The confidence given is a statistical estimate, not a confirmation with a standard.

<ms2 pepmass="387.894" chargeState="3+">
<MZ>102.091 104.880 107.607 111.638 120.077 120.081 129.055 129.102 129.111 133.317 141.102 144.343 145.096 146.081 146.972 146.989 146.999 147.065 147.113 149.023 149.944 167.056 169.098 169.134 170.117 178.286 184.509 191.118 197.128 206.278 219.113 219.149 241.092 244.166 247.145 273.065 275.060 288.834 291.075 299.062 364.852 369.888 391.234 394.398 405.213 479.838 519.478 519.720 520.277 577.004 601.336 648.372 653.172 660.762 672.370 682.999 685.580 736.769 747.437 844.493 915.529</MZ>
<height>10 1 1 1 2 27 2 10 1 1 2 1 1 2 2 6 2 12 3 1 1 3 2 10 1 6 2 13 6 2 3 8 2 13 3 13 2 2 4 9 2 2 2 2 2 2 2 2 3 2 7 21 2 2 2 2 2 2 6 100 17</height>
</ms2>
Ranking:
- VFAPVKEFPK, probability 99%
Mods: none
Theoretical neutral mass: 1160.6594 Da
Bonds covered: 8 of 9
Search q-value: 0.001
Order not fixed by the main ion series: V1-F2
Peak identities: 844.493 is y7, 120.081 is imm(F), 648.372 is y5, 915.529 is y8, 244.166 is y2, 191.118 is int(FA-CO), 169.134 is int(PV-CO), 129.102 is y1-H2O, 219.149 is a2, 601.336 is int(PVKEF), 747.437 is y6, 197.128 is int(PV), 520.277 is y4, 247.145 is b2, 147.113 is y1, 219.113 is int(FA), 141.102 is int(AP-CO), 391.234 is y3, 405.213 is int(KEF), 169.098 is int(AP)

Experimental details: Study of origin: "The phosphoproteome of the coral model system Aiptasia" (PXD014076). Organism of origin: Exaiptasia diaphana. The sample: material: whole anemones; extract: TiO2 phosphopeptide enrichment after high pH fractionation. The enzyme used for digestion was trypsin. Fragment m/z values are singly charged equivalents where a charge could be assigned, and as recorded otherwise.